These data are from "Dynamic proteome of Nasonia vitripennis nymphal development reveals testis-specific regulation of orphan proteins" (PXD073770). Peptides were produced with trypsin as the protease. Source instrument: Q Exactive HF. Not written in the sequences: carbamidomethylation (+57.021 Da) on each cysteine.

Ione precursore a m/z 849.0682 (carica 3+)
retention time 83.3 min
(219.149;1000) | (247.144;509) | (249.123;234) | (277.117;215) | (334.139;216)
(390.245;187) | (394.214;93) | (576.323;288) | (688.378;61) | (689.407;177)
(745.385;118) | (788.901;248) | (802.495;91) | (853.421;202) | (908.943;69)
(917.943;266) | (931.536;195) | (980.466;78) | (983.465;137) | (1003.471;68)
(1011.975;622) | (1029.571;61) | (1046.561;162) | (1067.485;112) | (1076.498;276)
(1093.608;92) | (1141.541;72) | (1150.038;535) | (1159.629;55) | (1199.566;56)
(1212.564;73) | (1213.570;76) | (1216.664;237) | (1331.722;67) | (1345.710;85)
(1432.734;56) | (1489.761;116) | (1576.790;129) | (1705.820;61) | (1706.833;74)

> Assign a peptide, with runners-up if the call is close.
FVFEGMEESGSEGLDELLWSRK [99%]

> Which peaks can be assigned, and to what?
a2 (219.149) | b2 (247.144) | int. FE-CO (249.123) | int. FE (277.117) | int. FEG (334.139) | y3 (390.245) | b3 (394.214) | y4 (576.323) | y5 (689.407) | y13++ (745.385) | y14++ (788.901) | y6 (802.495) | y15++ (853.421) | y16-H2O++ (908.943) | y16++ (917.943) | y7 (931.536) | y17++ (983.465) | y18-NH3++ (1003.471) | y18++ (1011.975) | y8 (1046.561) | y19-H2O++ (1067.485) | y19++ (1076.498) | y20++ (1150.038) | y21++ (1199.566) | y10 (1216.664) | y11 (1345.710) | y12 (1432.734) | y13 (1489.761) | y14 (1576.790) | y15 (1705.820) | y15 isotope (1706.833)

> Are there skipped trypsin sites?
Yes; the enzyme missed 1, after R21.

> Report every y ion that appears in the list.
y3, y4, y5, y6, y7, y8, y10, y11, y12, y13, y14, y15, y16, y17, y18, y19, y20 and y21.

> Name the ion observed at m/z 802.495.
The ion y6 gives the peak at m/z 802.495; it corresponds to the last 6 residues (LLWSRK), charge 1+.